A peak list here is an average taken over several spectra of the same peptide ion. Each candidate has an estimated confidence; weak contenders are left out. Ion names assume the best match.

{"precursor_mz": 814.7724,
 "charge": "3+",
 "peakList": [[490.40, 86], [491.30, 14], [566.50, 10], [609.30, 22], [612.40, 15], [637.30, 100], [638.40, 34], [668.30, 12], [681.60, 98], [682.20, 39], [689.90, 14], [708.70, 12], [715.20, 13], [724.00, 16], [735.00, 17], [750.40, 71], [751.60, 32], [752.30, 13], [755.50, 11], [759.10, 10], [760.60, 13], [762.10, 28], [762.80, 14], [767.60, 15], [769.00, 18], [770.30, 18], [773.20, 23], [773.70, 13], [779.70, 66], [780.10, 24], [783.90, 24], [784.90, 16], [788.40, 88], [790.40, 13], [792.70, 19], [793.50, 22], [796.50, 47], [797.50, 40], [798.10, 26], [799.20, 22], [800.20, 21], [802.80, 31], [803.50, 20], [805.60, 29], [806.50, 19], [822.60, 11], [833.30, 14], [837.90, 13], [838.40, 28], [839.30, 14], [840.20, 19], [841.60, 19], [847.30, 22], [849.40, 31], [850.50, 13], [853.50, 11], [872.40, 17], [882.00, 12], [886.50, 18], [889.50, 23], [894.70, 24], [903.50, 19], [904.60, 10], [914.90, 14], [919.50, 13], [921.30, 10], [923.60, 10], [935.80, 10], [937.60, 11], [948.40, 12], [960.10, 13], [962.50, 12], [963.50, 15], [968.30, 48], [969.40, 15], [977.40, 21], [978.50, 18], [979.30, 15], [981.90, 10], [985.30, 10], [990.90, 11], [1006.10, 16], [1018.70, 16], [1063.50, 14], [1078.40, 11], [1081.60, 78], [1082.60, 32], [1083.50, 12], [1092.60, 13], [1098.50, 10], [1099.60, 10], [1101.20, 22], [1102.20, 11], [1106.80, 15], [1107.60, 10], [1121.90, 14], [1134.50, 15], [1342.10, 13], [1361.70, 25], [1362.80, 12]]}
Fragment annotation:
  490.40 y4
  637.30 y5 +F
  750.40 y6 +L
  849.40 y7 +V
  978.50 y8 +E
  1361.70 y12
  681.60 y12++
  1101.20 y21++
  1081.60 b11
  903.50 b18++
  788.40 b16-H2O++
  491.30 y4 M+1
  638.40 y5 M+1
  751.60 y6 M+1
  850.50 y7 M+1
  1082.60 b11 M+1
  1362.80 y12 M+1
Suggested sequence: IKPIEEGGTGVPSAQEVLFPFAR, 99%
Mods: none; Chemical formula: C112H176N28O33; Protein match: Large subunit GTPase 1 (lsg1, Q10190); Protein positions: 408-430

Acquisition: Sample organism: Schizosaccharomyces pombe. Precursors were fragmented using CID. MS2 resolution: low (0.5 m/z tolerance).